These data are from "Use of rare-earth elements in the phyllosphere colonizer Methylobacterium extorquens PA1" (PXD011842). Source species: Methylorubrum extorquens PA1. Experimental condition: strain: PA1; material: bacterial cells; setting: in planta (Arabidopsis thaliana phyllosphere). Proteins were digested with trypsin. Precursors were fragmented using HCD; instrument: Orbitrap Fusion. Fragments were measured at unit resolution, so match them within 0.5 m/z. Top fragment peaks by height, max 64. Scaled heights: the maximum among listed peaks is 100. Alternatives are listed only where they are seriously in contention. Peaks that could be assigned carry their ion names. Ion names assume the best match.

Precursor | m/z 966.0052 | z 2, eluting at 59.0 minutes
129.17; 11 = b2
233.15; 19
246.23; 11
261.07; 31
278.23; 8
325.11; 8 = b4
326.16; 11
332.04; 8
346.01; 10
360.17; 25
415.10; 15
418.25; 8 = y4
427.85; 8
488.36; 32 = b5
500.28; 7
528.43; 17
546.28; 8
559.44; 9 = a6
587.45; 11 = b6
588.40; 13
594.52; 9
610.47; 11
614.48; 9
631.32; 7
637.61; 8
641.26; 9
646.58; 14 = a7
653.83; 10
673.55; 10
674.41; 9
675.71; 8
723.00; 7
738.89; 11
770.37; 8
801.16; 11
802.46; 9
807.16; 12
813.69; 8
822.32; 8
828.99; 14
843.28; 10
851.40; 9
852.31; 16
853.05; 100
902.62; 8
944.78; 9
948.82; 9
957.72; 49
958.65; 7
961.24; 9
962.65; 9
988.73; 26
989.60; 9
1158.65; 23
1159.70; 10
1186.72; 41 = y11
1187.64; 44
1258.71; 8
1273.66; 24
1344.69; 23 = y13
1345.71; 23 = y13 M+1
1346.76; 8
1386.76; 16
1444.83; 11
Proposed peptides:
#1 AGVPYVSAPVFGRPDAAEK | 0.98
Chemical formula: C88H135N23O26
Bond coverage: 6 of 18
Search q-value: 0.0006
Observed mass: 1929.996 Da